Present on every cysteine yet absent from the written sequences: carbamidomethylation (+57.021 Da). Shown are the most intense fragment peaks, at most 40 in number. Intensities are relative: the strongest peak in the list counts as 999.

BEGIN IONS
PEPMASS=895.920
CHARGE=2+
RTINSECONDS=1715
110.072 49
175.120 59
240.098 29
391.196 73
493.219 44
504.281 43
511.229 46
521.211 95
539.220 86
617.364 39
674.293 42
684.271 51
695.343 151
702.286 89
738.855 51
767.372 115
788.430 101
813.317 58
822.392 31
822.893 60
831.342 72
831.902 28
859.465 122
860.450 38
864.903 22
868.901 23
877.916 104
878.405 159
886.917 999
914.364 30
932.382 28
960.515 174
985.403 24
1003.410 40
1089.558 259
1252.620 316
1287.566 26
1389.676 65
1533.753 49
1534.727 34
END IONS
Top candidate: EQGSHYETAGNLLSER (confidence 99%)
Modified residues: none | Calculated monoisotopic mass: 1789.8231 Da | Explained intensity: 87% | Bond coverage: 12 of 15 | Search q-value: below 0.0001 | Organism: Mus musculus | Measured neutral mass: 1789.825 Da
Explained peaks:
175.12  y1
391.20  y3
504.28  y4
617.36  y5
788.43  y7
859.47  y8
960.52  y9
1089.56  y10
1252.62  y11
1389.68  y12
695.34  y12++
738.86  y13++
1533.75  y14
767.37  y14++
539.22  b5
702.29  b6
932.38  b8
1003.41  b9
1287.57  b12
822.39  y15-H2O++
822.89  y15-NH3++
240.10  b2-H2O
521.21  b5-H2O
684.27  b6-H2O
813.32  b7-H2O
914.36  b8-H2O
985.40  b9-H2O
511.23  a5
674.29  a6
886.92  precursor-H2O++
110.07  imm(H)

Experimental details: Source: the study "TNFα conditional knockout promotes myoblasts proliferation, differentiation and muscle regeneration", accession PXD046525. Derived from Mus musculus. Cleavage enzyme: trypsin. Acquisition: HCD on Orbitrap Exploris 480.